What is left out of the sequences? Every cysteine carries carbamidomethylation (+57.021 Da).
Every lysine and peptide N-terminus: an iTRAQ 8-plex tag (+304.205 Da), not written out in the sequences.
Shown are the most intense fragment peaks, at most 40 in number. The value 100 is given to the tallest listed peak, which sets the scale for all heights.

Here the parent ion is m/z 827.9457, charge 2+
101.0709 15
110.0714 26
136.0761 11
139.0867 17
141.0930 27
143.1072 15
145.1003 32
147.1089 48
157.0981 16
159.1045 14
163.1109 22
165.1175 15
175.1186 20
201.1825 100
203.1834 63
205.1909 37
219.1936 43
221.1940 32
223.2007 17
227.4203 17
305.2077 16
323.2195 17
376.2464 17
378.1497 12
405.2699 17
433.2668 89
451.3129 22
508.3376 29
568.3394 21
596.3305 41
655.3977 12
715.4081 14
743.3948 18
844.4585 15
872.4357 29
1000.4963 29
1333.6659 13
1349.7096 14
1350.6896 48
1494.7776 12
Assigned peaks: 101.0709 immonium Q, 136.0761 immonium Y, 305.2077 whole tag, 405.2699 a1, 433.2668 b1, 451.3129 y1, 508.3376 y2, 568.3394 a2, 596.3305 b2, 655.3977 y3, 715.4081 a3, 743.3948 b3, 872.4357 b4, 1000.4963 b5
Sequence: QYFEQFGK, high
PTMs: only the fixed ones; Molecular formula: C64[13C]14H115N17[15N]2O20; Calculated mass: 1653.8976 Da; Precursor error: -12.5 ppm; Measured neutral mass: 1653.877 Da; Residues whose order the peaks leave open: none

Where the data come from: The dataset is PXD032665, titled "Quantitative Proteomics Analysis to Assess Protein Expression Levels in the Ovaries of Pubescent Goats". The specimen is from Capra hircus. Recorded for this sample: strain: Anhui white goat; material: ovary; itraq mix: prepubertal and pubertal ovaries. Digested with trypsin. Source instrument: Q Exactive HF.